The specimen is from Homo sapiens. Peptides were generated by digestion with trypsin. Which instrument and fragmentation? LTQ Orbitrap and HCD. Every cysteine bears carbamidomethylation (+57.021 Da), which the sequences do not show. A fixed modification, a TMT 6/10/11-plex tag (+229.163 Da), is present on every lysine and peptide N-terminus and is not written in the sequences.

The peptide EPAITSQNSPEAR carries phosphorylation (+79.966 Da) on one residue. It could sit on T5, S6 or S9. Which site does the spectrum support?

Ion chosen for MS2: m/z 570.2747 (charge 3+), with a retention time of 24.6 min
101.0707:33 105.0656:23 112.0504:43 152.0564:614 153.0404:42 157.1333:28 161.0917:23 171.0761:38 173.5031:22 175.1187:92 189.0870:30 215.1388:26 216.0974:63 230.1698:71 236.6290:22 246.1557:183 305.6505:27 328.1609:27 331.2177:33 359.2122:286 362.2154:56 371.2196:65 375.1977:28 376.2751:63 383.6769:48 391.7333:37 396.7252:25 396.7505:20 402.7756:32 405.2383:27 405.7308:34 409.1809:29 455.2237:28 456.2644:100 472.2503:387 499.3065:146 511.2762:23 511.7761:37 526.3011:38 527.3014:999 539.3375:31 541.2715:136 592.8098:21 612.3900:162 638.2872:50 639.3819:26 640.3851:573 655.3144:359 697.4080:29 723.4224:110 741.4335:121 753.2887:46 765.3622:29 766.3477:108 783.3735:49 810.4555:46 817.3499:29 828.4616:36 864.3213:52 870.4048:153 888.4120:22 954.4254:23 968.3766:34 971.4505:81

Modification site S9, peptide EPAITSQNS(+79.97)PEAR. The signal assigned to y6 at 753.2887 and b6 at 828.4616 is compatible with S9 and not with S6. Localization to S9 is in line with b5 at 741.4335, y6 at 753.2887 and b6 at 828.4616; localization to T5 is not.

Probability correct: 99%
Fragment ions: 527.3014 -> b3; 640.3851 -> b4; 472.2503 -> y4; 655.3144 -> y6-98; 359.2122 -> b1; 246.1557 -> y2; 612.3900 -> a4; 870.4048 -> y8-98; 499.3065 -> a3; 541.2715 -> y5-98; 741.4335 -> b5; 723.4224 -> b5-18; 456.2644 -> b2; 175.1187 -> y1; 971.4505 -> y9-98; 230.1698 -> cleaved tag; 216.0974 -> internal-SQ; 864.3213 -> y7-17; 783.3735 -> y7-98; 810.4555 -> b6-18; 753.2887 -> y6; 171.0761 -> internal-TS-18; 828.4616 -> b6; 968.3766 -> y8; 331.2177 -> a1; 101.0707 -> imm. Q; 189.0870 -> internal-TS; 375.1977 -> y3; 455.2237 -> y4-17; 328.1609 -> y6-98^2; 215.1388 -> internal-IT; 161.0917 -> internal-TS-28; 236.6290 -> y4^2